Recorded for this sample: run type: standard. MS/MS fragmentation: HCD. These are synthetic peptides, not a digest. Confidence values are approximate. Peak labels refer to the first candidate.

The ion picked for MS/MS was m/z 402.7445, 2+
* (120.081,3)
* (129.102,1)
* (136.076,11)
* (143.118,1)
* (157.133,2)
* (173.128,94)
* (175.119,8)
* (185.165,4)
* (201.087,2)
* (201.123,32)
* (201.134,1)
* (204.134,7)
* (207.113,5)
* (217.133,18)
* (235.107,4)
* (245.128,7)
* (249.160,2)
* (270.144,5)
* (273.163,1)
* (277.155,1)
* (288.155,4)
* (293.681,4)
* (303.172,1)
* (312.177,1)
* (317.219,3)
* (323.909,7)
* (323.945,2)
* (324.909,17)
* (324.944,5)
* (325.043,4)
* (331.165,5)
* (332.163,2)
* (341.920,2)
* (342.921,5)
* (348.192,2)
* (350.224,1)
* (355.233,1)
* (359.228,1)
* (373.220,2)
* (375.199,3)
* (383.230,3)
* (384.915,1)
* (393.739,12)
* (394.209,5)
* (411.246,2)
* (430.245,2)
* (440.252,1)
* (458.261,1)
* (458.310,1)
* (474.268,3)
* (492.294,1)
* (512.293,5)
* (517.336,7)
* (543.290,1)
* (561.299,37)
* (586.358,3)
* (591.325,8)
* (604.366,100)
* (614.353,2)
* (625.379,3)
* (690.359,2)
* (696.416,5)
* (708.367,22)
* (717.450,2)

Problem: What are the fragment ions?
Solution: 204.134: y2 +GK | 317.219: y3 +L | 517.336: y5 +LS | 604.366: y6 +S | 717.450: y7 +L | 359.228: y7^2 | 201.123: b2 +SL | 288.155: b3 +S | 129.102: y1-H2O | 586.358: y6-H2O | 293.681: y6-H2O^2 | 350.224: y7-H2O^2 | 270.144: b3-H2O | 383.230: b4-H2O | 173.128: a2 | 393.739: precursor-H2O^2

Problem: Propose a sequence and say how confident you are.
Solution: SLSLSLGK [highly likely]

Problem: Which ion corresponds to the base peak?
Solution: m/z 604.366 corresponds to y6, i.e. the last 6 residues (SLSLGK), charge 1+.

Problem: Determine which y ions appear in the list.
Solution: y2, y3, y5, y6 and y7.